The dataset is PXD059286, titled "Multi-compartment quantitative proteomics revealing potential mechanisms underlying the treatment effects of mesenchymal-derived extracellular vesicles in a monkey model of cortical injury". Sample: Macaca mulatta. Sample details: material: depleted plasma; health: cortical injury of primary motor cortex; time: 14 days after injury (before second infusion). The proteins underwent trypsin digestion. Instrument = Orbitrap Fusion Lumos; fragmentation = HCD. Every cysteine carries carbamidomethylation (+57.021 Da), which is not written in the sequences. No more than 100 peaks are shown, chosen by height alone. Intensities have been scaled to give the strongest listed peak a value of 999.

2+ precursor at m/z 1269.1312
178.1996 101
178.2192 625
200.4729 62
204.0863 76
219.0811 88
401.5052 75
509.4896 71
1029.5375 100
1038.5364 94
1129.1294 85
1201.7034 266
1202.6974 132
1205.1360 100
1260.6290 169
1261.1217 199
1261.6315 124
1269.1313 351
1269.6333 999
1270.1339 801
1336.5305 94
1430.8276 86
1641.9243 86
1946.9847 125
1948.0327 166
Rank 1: SMEDKGMTNINDGLLRGISMLNK (prob. 60%)
Assigned peaks: 1201.7034 y11, 1946.9847 y18, 219.0811 b2, 1336.5305 b12, 1029.5375 y19-17(2+), 1260.6290 precursor-17(2+), 1269.1313 precursor(2+), 1202.6974 y11 M+1, 1261.1217 precursor-17(2+) M+1, 1261.6315 precursor-17(2+) M+2, 1269.6333 precursor(2+) M+1, 1270.1339 precursor(2+) M+2